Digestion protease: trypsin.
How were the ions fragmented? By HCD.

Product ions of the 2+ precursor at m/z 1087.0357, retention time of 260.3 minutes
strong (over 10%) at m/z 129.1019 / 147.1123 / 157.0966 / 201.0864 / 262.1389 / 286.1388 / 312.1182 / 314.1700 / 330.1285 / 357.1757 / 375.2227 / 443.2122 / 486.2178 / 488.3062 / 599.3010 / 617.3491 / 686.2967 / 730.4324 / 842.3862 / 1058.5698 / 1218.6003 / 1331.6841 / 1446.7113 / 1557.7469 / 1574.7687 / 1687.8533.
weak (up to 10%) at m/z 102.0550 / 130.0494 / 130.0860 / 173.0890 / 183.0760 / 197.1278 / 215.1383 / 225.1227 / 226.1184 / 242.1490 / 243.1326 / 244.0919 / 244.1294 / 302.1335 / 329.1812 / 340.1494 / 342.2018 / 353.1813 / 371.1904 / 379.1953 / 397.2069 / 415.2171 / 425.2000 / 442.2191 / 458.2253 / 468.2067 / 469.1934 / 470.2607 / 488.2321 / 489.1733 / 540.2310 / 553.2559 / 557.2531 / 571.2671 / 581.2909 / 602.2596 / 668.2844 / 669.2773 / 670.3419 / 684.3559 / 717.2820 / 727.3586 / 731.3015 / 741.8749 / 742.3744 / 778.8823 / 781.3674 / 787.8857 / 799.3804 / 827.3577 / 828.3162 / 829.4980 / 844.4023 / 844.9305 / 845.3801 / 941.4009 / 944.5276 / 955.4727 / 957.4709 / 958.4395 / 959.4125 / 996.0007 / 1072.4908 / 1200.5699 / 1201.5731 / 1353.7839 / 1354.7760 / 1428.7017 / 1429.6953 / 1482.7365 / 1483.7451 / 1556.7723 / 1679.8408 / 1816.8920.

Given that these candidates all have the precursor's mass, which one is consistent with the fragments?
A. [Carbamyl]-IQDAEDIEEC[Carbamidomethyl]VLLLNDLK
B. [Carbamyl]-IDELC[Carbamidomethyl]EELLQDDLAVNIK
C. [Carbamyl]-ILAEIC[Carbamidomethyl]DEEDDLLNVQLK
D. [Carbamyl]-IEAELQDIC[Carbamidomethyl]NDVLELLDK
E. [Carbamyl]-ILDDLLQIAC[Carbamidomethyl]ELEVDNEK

D, that is, [Carbamyl]-IEAELQDIC[Carbamidomethyl]NDVLELLDK.

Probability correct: 99%
Peak annotations:
imm(E) 102.0550
a1 129.1019
y1-NH3 130.0860
y1 147.1123
b1 157.0966
internal EA-H2O 183.0760
internal EA 201.0864
internal EL-CO 215.1383
internal EL-H2O 225.1227
internal LQ 242.1490
internal EL 243.1326
internal QD 244.0919
y2-H2O 244.1294
y2 262.1389
b2 286.1388
internal EAE-H2O 312.1182
internal AEL 314.1700
a3 329.1812
internal EAE 330.1285
internal VLE 342.2018
internal ELQ-H2O 353.1813
b3 357.1757
internal ELQ 371.1904
y3 375.2227
internal EAEL 443.2122
a4 458.2253
b4-H2O 468.2067
internal LQDI 470.2607
b4 486.2178
y4 488.3062
internal C[Carbamidomethyl]NDV 489.1733
b5-H2O 581.2909
b5 599.3010
y5 617.3491
b6 727.3586
y6 730.4324
y13-H2O(2+) 778.8823
y13(2+) 787.8857
y7 829.4980
b7 842.3862
y8 944.5276
b8 955.4727
y9 1058.5698
y10-NH3 1201.5731
y10 1218.6003
y11 1331.6841
y12-H2O 1428.7017
y12-NH3 1429.6953
y12 1446.7113
y13-NH3 1557.7469
y13 1574.7687
y14 1687.8533
y15 1816.8920